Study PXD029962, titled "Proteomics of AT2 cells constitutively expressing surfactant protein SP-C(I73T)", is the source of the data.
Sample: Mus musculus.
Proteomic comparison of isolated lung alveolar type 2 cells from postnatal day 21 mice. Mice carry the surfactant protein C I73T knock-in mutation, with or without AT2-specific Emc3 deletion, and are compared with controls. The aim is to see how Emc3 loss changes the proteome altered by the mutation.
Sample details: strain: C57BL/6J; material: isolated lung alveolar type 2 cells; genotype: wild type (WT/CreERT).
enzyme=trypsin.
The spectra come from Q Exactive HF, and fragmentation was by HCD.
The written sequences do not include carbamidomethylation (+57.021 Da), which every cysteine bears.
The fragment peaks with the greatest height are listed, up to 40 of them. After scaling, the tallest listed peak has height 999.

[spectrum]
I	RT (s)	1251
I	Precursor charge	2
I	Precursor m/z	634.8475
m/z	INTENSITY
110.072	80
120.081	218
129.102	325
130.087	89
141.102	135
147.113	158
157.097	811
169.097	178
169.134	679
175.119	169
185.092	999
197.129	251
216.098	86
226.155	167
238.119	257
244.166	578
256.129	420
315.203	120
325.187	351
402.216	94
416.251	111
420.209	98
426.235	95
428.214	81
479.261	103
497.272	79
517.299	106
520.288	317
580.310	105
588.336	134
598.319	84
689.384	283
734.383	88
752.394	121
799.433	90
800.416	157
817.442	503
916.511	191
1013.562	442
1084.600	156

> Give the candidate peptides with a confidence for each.
SPAPVQTATTAPK
Posterior probability: 0.99
Alternative assignments: n/a

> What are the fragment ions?
- y1-H2O+, 129.102
- y1-NH3+, 130.087
- internal-PA-CO, 141.102
- y1+, 147.113
- a2+, 157.097
- internal-PA, 169.097
- internal-PV-CO, 169.134
- b2+, 185.092
- internal-PV, 197.129
- y2-H2O+, 226.155
- b3-H2O+, 238.119
- y2+, 244.166
- b3+, 256.129
- y3+, 315.203
- internal-PVQ, 325.187
- y4+, 416.251
- internal-PVQT, 426.235
- internal-PVQTA, 497.272
- y5+, 517.299
- b6+, 580.310
- y6+, 588.336
- internal-PVQTAT, 598.319
- y7+, 689.384
- b8-H2O+, 734.383
- b8+, 752.394
- y8-H2O+, 799.433
- y8-NH3+, 800.416
- y8+, 817.442
- y9+, 916.511
- y10+, 1013.562
- y11+, 1084.600

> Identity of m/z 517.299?
Peak m/z 517.299 -> y5+: the last 5 residues (TTAPK), charge 1+.

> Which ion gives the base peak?
Ion b2+ is the peak at m/z 185.092: the first 2 residues (SP), charge 1+.